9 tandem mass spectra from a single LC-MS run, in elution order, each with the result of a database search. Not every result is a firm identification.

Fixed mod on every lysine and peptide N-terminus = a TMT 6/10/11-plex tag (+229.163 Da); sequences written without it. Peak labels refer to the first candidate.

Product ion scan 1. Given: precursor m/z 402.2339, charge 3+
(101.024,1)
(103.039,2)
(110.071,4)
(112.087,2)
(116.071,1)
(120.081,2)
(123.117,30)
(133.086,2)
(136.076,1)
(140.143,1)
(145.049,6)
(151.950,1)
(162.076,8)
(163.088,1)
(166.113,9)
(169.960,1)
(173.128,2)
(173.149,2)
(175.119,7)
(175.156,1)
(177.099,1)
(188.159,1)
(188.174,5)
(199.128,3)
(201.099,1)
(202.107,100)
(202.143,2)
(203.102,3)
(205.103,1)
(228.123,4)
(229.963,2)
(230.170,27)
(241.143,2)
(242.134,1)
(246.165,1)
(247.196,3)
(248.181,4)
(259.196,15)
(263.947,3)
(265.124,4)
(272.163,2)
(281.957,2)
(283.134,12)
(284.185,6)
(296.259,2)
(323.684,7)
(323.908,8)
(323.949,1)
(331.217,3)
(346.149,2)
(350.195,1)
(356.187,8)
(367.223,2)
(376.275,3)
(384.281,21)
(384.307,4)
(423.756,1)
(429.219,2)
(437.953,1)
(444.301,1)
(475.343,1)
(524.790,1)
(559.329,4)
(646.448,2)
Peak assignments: y1 +R at 175.12, y2^2 +R at 166.11, y5^2 +SID at 323.68, b1 +T at 331.22, b2 +L at 444.30, b3 +D at 559.33, y3-NH3 at 429.22, immonium R-NH3 at 112.09, whole tag at 230.17
Match: TLDSIDRR
Est. probability: 0.50
Close rivals: something else 0.50

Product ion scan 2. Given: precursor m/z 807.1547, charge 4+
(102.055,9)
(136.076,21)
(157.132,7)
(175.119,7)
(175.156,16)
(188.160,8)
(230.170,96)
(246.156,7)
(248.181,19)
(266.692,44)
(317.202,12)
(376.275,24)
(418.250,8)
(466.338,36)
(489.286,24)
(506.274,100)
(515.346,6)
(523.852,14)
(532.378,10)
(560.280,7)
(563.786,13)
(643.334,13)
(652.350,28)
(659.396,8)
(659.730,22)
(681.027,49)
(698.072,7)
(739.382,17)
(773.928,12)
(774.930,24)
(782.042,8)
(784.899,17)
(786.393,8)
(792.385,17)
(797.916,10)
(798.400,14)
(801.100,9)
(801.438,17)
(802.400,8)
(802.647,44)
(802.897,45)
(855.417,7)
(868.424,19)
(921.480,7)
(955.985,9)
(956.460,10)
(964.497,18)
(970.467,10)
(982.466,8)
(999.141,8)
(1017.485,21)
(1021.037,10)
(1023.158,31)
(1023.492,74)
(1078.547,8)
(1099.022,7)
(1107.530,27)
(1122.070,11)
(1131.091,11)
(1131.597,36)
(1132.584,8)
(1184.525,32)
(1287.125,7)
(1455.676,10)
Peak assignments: y1 +K at 376.28, y2 +R at 532.38, y2^2 at 266.69, y6^2 at 506.27, y7^2 +D at 563.79, y12^2 at 964.50, y12^3 at 643.33, y13^2 +I at 1021.04, y13^3 at 681.03, y14^2 +D at 1078.55, y15^2 +S at 1122.07, y16^3 +N at 786.39, y18^2 +SE at 1287.13, b1 +S at 317.20, b2 +T at 418.25, b3 +A at 489.29, b4 +Y at 652.35, b5 +S at 739.38, b6 +E at 868.42, b7 +N at 982.47, b9 +SD at 1184.53, b16^2 at 1107.53, y2-NH3 at 515.35, y12-NH3^2 at 955.99, b16-NH3^2 at 1099.02, p-H2O^4 at 802.40, p-NH3^4 at 802.65, immonium E at 102.06, immonium Y at 136.08, whole tag at 230.17, p-NH3^4 isotope at 802.90
Match: STAYSENSDISNNKEDYNSDRK with an M+1 precursor
Est. probability: 0.99
Chemical formula: C126[13C]12H217N34[15N]3O51
Backbone bonds with an ion: 14 of 21
Protein match: Dynamin N-terminal domain-containing protein (PF3D7_0821000, Q8IB44)

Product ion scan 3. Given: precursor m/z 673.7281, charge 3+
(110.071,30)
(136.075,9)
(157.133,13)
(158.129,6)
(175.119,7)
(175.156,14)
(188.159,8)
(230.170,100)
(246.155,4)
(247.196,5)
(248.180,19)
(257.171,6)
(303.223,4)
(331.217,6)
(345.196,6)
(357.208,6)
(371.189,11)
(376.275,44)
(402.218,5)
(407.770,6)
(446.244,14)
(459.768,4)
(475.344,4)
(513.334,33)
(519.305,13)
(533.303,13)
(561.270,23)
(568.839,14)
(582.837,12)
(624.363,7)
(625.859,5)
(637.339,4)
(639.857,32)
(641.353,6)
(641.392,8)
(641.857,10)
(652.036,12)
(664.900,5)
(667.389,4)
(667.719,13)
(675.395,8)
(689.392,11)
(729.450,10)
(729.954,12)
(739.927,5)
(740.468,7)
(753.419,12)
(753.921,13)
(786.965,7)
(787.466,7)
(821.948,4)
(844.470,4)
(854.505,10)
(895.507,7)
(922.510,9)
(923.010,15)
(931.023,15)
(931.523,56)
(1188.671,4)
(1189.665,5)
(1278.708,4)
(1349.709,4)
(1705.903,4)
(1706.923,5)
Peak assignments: y1 +K at 376.28, y2 +H at 513.33, y2^2 at 257.17, y3 +Q at 641.39, y5 +NV at 854.51, y8^2 +KFV at 729.45, y9^2 +D at 786.97, b1 +T at 331.22, b2 +D at 446.24, b3 +D at 561.27, b4^2 +K at 459.77, b5^2 +F at 533.30, b6^2 +V at 582.84, b7 +N at 1278.71, b7^2 at 639.86, b8^2 +V at 689.39, b9^2 +Q at 753.42, b10^2 +H at 821.95, y3-NH3 at 624.36, a1 at 303.22, p-H2O^3 at 667.39, p-NH3^3 at 667.72, immonium H at 110.07, whole tag at 230.17, y8^2 isotope at 729.95, b9^2 isotope at 753.92, y9^2 isotope at 787.47
Match: TDDKFVNVQHK with an M+1 precursor
Est. probability: 0.99
Chemical formula: C82[13C]12H151N20[15N]3O25
Backbone bonds with an ion: 10 of 10
Protein match: Protein DOP1 homolog PFC0245c (PFC0245c, O97239)

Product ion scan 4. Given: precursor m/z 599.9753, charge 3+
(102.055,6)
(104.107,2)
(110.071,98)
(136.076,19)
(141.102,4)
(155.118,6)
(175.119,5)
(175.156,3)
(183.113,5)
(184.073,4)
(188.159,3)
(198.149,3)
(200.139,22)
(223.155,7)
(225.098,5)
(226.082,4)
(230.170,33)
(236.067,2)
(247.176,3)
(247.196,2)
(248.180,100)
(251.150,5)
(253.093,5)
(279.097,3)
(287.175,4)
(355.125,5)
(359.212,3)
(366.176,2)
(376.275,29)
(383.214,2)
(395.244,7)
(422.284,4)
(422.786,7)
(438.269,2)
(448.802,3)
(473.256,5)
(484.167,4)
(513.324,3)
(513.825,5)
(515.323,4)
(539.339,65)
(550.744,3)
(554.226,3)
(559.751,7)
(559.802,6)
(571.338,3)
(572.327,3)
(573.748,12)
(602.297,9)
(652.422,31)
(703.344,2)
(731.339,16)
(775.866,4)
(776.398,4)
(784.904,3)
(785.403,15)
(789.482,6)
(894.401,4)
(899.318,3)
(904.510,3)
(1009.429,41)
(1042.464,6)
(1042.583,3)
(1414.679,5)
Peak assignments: y1 +K at 376.28, y4 +IYH at 789.48, y4^2 at 395.24, y5 +D at 904.51, b1 +E at 359.21, b2 +N at 473.26, b3 +E at 602.30, b4 +E at 731.34, b5 +Y at 894.40, b6 +D at 1009.43, a4 at 703.34, immonium E at 102.06, immonium H at 110.07, immonium Y at 136.08, whole tag at 230.17
Match: ENEEYDIYHK
Est. probability: 0.70
Close rivals: something else 0.30

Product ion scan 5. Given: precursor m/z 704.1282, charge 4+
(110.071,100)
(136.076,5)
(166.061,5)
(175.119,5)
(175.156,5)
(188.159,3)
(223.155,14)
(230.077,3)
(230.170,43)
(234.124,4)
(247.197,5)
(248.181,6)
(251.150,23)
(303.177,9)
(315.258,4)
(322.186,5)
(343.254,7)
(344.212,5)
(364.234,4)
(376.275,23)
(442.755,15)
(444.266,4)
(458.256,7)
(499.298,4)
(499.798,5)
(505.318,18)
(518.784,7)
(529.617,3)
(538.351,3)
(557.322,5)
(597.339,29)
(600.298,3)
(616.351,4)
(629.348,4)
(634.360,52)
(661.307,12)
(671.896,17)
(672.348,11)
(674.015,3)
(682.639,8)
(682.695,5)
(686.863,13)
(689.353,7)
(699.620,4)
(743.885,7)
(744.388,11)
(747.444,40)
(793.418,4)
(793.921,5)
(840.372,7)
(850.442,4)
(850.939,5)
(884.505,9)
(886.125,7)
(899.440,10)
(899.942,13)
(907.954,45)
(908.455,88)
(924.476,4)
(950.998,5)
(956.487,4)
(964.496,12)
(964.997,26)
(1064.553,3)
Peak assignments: y1 +K at 376.28, y2 +E at 505.32, y3 +E at 634.36, y4 +I at 747.44, y5 +H at 884.51, y5^2 at 442.76, y6^2 +L at 499.30, b1 +N at 344.21, b2 +N at 458.26, b3 +V at 557.32, b4 +D at 672.35, b7^2 +NNK at 629.35, b8^2 +D at 686.86, b9^2 +N at 743.89, b10^2 +V at 793.42, b11^2 +N at 850.44, b12^2 +D at 907.95, b13^2 +L at 964.50, y3-H2O at 616.35, b12-NH3^2 at 899.44, LH-CO internal at 223.16, DN internal at 230.08, LH internal at 251.15, LHI internal at 364.23, immonium H at 110.07, whole tag at 230.17, y6^2 isotope at 499.80, b9^2 isotope at 744.39, b10^2 isotope at 793.92, b11^2 isotope at 850.94, b12-NH3^2 isotope at 899.94, b12^2 isotope at 908.46, b13^2 isotope at 965.00
Match: NNVDNNKDNVNDLHIEEK with an M+2 precursor
Est. probability: 0.99
Chemical formula: C110[13C]12H198N31[15N]3O41
Backbone bonds with an ion: 15 of 17
Protein match: Protein transport protein SEC7, putative (PF3D7_1442900, Q8IL42)

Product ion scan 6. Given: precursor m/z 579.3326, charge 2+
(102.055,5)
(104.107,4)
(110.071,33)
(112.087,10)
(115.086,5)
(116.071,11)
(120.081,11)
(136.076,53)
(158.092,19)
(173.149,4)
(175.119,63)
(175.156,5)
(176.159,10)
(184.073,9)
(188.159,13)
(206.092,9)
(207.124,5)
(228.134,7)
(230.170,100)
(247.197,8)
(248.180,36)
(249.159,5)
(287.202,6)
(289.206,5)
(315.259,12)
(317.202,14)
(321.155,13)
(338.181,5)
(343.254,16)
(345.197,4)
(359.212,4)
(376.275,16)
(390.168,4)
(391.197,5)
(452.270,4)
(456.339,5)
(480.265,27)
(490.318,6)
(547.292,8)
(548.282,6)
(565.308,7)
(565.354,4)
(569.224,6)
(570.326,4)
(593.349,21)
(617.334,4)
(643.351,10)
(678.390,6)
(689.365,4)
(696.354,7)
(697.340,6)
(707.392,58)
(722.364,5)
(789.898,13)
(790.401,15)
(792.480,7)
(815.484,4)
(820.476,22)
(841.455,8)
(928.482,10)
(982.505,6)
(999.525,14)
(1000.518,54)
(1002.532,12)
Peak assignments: y1 +R at 175.12, y2 +Y at 338.18, y4 +NL at 565.31, y5 +I at 678.39, y6 +Y at 841.46, b1 +S at 317.20, b2 +Y at 480.27, b3 +I at 593.35, b4 +N at 707.39, b5 +L at 820.48, y1-NH3 at 158.09, y2-NH3 at 321.16, y4-NH3 at 548.28, a1 at 289.21, a2 at 452.27, a3 at 565.35, a5 at 792.48, p-H2O^2 at 570.33, YIN internal at 391.20, immonium R-NH3 at 112.09, immonium Y at 136.08, whole tag at 230.17
Match: SYINLYR
Est. probability: 0.95
Chemical formula: C51[13C]4H85N12[15N]O14
Precursor mass error: +5.4 ppm
Backbone bonds with an ion: 6 of 6
Protein match: High molecular weight rhoptry protein 2 (RhopH2, Q8I060)

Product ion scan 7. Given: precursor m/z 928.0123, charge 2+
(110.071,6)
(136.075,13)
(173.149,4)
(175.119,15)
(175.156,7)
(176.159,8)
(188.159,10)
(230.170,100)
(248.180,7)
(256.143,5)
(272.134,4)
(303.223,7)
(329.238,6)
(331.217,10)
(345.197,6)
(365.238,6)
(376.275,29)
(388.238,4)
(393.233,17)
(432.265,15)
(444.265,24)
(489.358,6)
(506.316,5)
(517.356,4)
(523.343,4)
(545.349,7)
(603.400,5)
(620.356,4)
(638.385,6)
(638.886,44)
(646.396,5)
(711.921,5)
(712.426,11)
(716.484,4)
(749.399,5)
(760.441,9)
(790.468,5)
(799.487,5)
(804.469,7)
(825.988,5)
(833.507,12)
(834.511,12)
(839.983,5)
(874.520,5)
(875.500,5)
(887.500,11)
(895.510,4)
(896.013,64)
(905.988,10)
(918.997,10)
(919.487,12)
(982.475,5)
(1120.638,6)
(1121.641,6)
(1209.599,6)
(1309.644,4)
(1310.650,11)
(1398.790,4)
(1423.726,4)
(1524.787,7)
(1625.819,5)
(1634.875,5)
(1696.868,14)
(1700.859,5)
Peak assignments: y1 +K at 376.28, y2 +I at 489.36, y3 +N at 603.40, y4 +L at 716.48, y5^2 +M[Oxidation] at 432.27, b1 +Y at 393.23, b2 +I at 506.32, b3 +N at 620.36, b4 +E at 749.40, a1 at 365.24, p-CH4SO^2 at 895.51, p-NH3^2 at 919.00, immonium Y at 136.08, whole tag at 230.17, p-CH4SO^2 isotope at 896.01
Match: YINEQNM[Oxidation]LNIK with an M+1 precursor
Est. probability: 0.90
Chemical formula: C76[13C]8H138N18[15N]2O24S
Backbone bonds with an ion: 9 of 10

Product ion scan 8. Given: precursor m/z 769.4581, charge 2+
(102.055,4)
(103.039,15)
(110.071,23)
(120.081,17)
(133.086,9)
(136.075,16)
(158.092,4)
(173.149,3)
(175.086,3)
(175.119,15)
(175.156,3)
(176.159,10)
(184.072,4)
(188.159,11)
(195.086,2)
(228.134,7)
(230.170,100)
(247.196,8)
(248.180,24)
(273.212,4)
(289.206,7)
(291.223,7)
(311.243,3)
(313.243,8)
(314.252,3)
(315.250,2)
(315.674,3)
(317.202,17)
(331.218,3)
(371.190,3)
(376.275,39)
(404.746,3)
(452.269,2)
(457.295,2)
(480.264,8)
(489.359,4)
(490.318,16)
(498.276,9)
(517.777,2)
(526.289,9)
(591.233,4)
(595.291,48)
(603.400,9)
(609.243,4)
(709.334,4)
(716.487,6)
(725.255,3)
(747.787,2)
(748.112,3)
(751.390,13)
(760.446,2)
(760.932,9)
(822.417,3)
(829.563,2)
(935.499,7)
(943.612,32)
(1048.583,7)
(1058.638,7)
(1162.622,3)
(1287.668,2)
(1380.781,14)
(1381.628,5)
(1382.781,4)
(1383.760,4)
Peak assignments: y1 +K at 376.28, y2 +N at 490.32, y3 +I at 603.40, y4 +L at 716.49, y5 +L at 829.56, y6 +N at 943.61, y7 +N[Deamidated] at 1058.64, b1 +S at 317.20, b2 +Y at 480.26, b3 +N[Deamidated] at 595.29, b4 +N at 709.33, b5 +L at 822.42, b6 +L at 935.50, b7 +I at 1048.58, b8 +N at 1162.62, a1 at 289.21, a2 at 452.27, p-H2O^2 at 760.45, p-NH3^2 at 760.93, immonium Y at 136.08, whole tag at 230.17
Match: SYN[Deamidated]NLLINK
Est. probability: 0.99
Chemical formula: C64[13C]8H118N14[15N]2O20
Precursor mass error: +6.4 ppm
Backbone bonds with an ion: 8 of 8
Protein match: Putative amino acid transporter AAT1 (AAT1, C6KTD0)

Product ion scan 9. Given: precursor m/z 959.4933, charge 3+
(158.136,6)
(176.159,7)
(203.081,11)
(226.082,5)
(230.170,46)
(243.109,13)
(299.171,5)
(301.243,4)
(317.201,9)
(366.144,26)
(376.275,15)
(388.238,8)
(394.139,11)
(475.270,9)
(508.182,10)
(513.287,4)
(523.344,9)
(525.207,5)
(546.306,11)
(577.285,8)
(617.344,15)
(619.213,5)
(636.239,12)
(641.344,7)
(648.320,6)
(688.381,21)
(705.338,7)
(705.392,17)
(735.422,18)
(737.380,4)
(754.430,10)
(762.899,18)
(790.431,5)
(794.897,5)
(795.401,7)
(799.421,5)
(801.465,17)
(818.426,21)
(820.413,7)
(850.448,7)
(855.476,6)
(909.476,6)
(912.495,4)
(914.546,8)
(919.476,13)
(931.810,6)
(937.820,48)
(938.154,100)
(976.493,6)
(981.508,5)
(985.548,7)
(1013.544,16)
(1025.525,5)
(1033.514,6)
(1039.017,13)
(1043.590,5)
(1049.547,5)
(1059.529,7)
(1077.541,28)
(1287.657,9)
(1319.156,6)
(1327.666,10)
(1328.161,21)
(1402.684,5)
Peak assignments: y1 +K at 376.28, y2 +F at 523.34, y4 +M[Oxidation]E at 799.42, y8^2 at 737.38, y9^2 +D at 794.90, b1 +S at 317.20, b2 +A at 388.24, b3 +S at 475.27, b4 +A at 546.31, b5 +A at 617.34, b6 +A at 688.38, b7 +I at 801.47, b8 +L at 914.55, b9 +E at 1043.59, b11 +ED at 1287.66, b12 +D at 1402.68, b15^2 +SKD at 981.51, b16^2 +D at 1039.02, y4-CH4SO at 735.42, y5-CH4SO at 850.45, y9-CH4SO^2 at 762.90, p-CH4SO^3 at 937.82, whole tag at 230.17, y9^2 isotope at 795.40, p-CH4SO^3 isotope at 938.15
Match: SASAAAILEEDDSKDDM[Oxidation]EFK with an M+1 precursor
Est. probability: 0.99
Chemical formula: C114[13C]12H202N25[15N]3O45S
Backbone bonds with an ion: 15 of 19

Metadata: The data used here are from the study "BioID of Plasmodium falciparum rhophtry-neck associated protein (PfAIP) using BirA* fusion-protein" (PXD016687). Sampled organism(s): Plasmodium falciparum. Conditions of this sample: material: schizont-infected erythrocytes; genotype: PfAIP-2xFKBP-GFP with mCherry-FRB-BirA* ligase; extract: streptavidin enrichment of biotinylated proteins; method: TMT labelling, nanoLC-MS/MS Q Exactive Plus, positive DDA; mixed samples: rapalog-treated and untreated. The protease here was trypsin.